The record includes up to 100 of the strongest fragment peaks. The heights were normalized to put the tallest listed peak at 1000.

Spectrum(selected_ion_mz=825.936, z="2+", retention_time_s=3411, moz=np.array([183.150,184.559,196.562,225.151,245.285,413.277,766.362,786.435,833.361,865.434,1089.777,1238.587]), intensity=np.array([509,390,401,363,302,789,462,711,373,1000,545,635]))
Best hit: VAIYMGMVPEFPIAL (low, 60%)
Ion assignments: y4 at 413.277, y7 +PEF at 786.435, b7 at 766.362, b8 +V at 865.434, b11 +PEF at 1238.587

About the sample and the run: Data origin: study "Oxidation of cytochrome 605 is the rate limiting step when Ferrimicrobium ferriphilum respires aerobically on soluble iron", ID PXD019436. Derived from Ferrimicrobium acidiphilum DSM 19497. Sample conditions: strain: DSM 19497; material: cells. The proteins had been digested by trypsin. Which instrument and fragmentation? Orbitrap Fusion and HCD.